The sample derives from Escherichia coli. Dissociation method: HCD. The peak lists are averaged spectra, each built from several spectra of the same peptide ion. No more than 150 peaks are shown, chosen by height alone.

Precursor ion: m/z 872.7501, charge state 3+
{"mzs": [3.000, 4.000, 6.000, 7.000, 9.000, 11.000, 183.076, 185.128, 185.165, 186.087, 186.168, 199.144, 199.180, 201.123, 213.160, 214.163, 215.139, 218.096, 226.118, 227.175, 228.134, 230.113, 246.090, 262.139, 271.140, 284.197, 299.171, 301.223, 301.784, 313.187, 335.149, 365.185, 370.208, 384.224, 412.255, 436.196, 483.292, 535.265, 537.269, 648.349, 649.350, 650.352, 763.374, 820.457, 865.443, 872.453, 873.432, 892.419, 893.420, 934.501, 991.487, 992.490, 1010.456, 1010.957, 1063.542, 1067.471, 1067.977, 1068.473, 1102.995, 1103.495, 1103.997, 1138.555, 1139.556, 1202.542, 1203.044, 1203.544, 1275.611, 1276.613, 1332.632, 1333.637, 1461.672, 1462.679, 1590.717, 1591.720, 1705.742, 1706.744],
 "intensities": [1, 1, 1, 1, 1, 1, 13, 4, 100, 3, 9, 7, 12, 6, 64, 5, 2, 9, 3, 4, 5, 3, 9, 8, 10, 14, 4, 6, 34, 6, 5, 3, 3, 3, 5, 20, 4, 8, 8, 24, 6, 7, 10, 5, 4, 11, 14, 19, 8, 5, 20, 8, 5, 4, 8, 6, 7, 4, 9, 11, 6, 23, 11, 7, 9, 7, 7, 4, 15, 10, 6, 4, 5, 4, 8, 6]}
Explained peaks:
ion	m/z
IA internal	185.128
a2	185.165
AN internal	186.087
a2 isotope	186.168
VT internal	201.123
b2	213.160
b2 isotope	214.163
NL internal	228.134
AQA internal	271.140
b3	284.197
IAQ internal	313.187
y2	335.149
IAQA internal	384.224
b4	412.255
y3	436.196
b5	483.292
y4	535.265
y5	648.349
y5 isotope	649.350
y6	763.374
y7	892.419
y7 isotope	893.420
y8	991.487
y8 isotope	992.490
y17++	1010.456
y17++ isotope	1010.957
y18++	1067.471
y18++ isotope	1067.977
y18++ 2nd isotope	1068.473
y19++	1102.995
y19++ isotope	1103.495
y19++ 2nd isotope	1103.997
y9	1138.555
y9 isotope	1139.556
y21++	1202.542
y21++ isotope	1203.044
y21++ 2nd isotope	1203.544
y10	1275.611
y10 isotope	1276.613
y11	1332.632
y11 isotope	1333.637
y12	1461.672
y12 isotope	1462.679
y13	1590.717
y13 isotope	1591.720
y14	1705.742
y14 isotope	1706.744
Potential peptides:
1) VIAQANSNLDEEGHFVEDLVTC(+57.02)R - 0.99
Modifications: carbamidomethylation on C22; Monoisotopic mass: 2615.2286 Da; Bond coverage: 18 of 22; Source protein: DNA-directed RNA polymerase subunit beta (rpoB, P0A8V2); Position in protein: 615-637; Taxon: Escherichia coli; Residues the ladder does not order: V1-I2, S7-L9, C22-R23